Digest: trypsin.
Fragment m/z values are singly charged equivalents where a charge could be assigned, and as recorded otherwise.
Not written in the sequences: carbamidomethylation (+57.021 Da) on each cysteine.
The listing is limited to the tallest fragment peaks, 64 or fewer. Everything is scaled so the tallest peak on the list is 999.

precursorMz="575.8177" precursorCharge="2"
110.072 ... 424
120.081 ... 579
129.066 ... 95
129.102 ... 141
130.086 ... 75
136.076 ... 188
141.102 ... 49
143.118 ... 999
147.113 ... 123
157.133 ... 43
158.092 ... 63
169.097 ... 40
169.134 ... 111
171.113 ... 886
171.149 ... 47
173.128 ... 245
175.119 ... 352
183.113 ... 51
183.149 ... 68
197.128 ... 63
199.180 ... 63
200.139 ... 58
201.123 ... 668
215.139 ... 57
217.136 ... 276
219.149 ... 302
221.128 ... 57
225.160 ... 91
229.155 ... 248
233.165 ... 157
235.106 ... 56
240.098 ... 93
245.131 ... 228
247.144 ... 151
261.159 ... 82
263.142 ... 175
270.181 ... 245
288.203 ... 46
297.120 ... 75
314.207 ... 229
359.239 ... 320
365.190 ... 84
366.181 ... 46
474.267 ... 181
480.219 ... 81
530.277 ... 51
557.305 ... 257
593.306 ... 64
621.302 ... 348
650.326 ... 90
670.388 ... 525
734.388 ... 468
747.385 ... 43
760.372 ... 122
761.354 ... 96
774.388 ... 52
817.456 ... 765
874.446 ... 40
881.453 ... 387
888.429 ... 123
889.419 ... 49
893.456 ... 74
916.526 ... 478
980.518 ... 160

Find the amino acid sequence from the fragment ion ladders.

Converting the precursor at m/z 575.8177 (2+) to neutral mass gives 1149.621 Da.

y series | from C-terminus | start H2O + H+ (19.018):
y1 175.119: +156.101 = R
y2 288.203: +113.084 = L/I
y3 359.239: +71.036 = A
y4 474.267: +115.028 = D
y5 621.302: +147.035 = M(+15.99)
y6 734.388: +113.086 = L/I
y7 881.453: +147.065 = F
y8 980.518: +99.065 = V
Taking the last y ion from MH+ leaves 170.11 = tentatively A + V, or G + L/I, order unknown

b-ion series, N-terminus onward, starting at 1.007 (a proton):
b2 171.113: +170.106 = tentatively A + V, or G + L/I, order unknown
b3 270.181: +99.068 = V

Combined: [170.106 Da]VFLM[Oxidation]DALR. These steps give only the mass of each gap. Each L may be isoleucine.

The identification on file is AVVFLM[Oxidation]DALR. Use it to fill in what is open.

The gap of 170.106 is AV, calculated 170.106.
The whole peptide comes to 1149.622 Da, against 1149.621 measured.

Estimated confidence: 0.99
Assigned peaks: 120.08 imm F; 143.12 a2; 158.09 y1-NH3; 171.11 b2; 175.12 y1; 270.18 b3; 288.20 y2; 359.24 y3; 474.27 y4; 557.31 y5-CH4SO; 621.30 y5; 670.39 y6-CH4SO; 734.39 y6; 774.39 b7-H2O; 817.46 y7-CH4SO; 881.45 y7; 916.53 y8-CH4SO; 980.52 y8